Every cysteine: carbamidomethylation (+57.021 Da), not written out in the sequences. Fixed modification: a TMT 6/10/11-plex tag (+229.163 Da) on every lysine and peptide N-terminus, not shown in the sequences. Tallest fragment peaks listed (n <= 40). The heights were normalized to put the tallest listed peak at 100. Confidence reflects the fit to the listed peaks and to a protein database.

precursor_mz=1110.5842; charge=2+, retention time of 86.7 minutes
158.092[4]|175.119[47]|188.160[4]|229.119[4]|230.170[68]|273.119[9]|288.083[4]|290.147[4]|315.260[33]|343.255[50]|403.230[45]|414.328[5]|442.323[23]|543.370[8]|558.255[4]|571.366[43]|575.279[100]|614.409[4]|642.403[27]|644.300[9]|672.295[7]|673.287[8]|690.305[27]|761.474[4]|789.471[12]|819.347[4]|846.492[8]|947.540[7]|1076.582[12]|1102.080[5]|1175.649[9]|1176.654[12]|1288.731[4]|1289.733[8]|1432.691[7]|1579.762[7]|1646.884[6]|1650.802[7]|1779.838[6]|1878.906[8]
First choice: IVEAFGTEVLLEN[+0.9840]GDIDR
Est. probability: 99%
Elemental formula: C95[13C]4H159N22[15N]O34; Calculated mass: 2219.1524 Da; Share of listed intensity explained: 89%; From protein: Dephospho-CoA kinase domain-containing protein (Dcakd, Q8BHC4); Measured neutral mass: 2219.154 Da; Order taken from the database: G14-D15
Marked peaks: 158.092 = y1-NH3, 175.119 = y1, 229.119 = int(VE), 230.170 = whole tag, 273.119 = y2-NH3, 288.083 = int(N[+0.9840]GD), 290.147 = y2, 315.260 = a1, 343.255 = b1, 403.230 = y3, 414.328 = a2, 442.323 = b2, 543.370 = a3, 558.255 = y5-NH3, 571.366 = b3, 575.279 = y5, 614.409 = a4, 642.403 = b4, 672.295 = y6-H2O, 690.305 = y6, 761.474 = a5, 789.471 = b5, 819.347 = y7, 846.492 = b6, 947.540 = b7, 1076.582 = b8, 1102.080 = prec-NH3++, 1175.649 = b9, 1176.654 = b9 M+1, 1288.731 = b10

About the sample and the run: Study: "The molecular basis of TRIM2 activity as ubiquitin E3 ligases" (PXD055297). Organisms in this study: Homo sapiens and Mus musculus. Lysis, reduction/alkylation, SP3 trypsin digestion, TMT isobaric labelling, pooling, offline high pH reversed-phase fractionation; nanoLC C18 with DDA on Orbitrap Fusion Lumos, positive mode. The sample: method: TMT isobaric labelling, high pH reversed-phase fractionation, nanoLC-MS/MS DDA; fraction: fraction 10. Proteins were subjected to digestion with trypsin. The method of fragmentation was HCD.